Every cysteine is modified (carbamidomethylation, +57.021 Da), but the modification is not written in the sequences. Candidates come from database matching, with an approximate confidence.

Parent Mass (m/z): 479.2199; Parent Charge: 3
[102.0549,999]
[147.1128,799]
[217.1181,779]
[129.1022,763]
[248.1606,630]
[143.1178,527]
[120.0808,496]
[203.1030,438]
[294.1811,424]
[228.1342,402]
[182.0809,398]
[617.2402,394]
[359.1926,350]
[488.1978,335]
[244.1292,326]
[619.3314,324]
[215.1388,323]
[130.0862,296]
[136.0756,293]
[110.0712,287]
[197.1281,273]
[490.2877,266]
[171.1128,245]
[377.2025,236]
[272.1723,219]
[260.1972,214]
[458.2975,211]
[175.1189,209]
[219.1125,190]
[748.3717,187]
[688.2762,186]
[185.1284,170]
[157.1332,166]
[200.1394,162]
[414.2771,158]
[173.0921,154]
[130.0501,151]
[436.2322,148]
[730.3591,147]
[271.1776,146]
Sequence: KDEDEAEEIETK
Confidence in the match: 0.99
PTMs: none | Theoretical neutral mass: 1434.6362 Da | Precursor mass error: +1.2 ppm | Explained intensity: 46% | Protein: Metacaspase-4 (AMC4, O64517) | Residues: 199-210
Annotation:
[102.0549,999] (imm E)
[147.1128,799] (y1)
[217.1181,779] (?)
[129.1022,763] (y1-H2O)
[248.1606,630] (y2)
[143.1178,527] (?)
[120.0808,496] (?)
[203.1030,438] (?)
[294.1811,424] (?)
[228.1342,402] (?)
[182.0809,398] (?)
[617.2402,394] (b5)
[359.1926,350] (y3-H2O)
[488.1978,335] (b4)
[244.1292,326] (b2)
[619.3314,324] (y5)
[215.1388,323] (?)
[130.0862,296] (y1-NH3)
[136.0756,293] (?)
[110.0712,287] (?)
[197.1281,273] (?)
[490.2877,266] (y4)
[171.1128,245] (?)
[377.2025,236] (y3)
[272.1723,219] (?)
[260.1972,214] (?)
[458.2975,211] (?)
[175.1189,209] (?)
[219.1125,190] (?)
[748.3717,187] (y6)
[688.2762,186] (b6)
[185.1284,170] (?)
[157.1332,166] (?)
[200.1394,162] (?)
[414.2771,158] (?)
[173.0921,154] (?)
[130.0501,151] (?)
[436.2322,148] (?)
[730.3591,147] (y6-H2O)
[271.1776,146] (?)

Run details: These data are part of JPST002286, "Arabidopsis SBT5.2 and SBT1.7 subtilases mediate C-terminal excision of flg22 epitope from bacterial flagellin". Experimental condition: organism: Arabidopsis thaliana; strain: Columbia; material: leaf apoplastic fluid; genotype: wild type; extract: Lys-C/trypsin digest. Cleavage enzyme: trypsin. Fragment spectra were generated by HCD and measured on Q Exactive.